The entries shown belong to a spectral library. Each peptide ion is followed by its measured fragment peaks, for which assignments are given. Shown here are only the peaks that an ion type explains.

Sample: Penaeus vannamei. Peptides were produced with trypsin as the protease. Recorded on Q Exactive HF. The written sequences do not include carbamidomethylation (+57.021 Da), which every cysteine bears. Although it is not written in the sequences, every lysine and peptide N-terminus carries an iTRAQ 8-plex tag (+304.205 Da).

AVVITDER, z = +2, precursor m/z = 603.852
112.09; I=2 imm(R-NH3)
158.09; I=3 y1-NH3
175.12; I=27 y1
213.16; I=2 internal VI
286.15; I=3 y2-H2O
287.13; I=5 y2-NH3
304.16; I=100 y2
348.25; I=2 a1
376.25; I=34 b1
447.32; I=4 a2
475.32; I=23 b2
503.21; I=3 y4-NH3
520.24; I=3 y4
546.39; I=2 a3
574.38; I=20 b3
633.32; I=6 y5
687.47; I=8 b4
732.39; I=11 y6
831.46; I=17 y7
1032.59; I=2 b7
Confidence: confident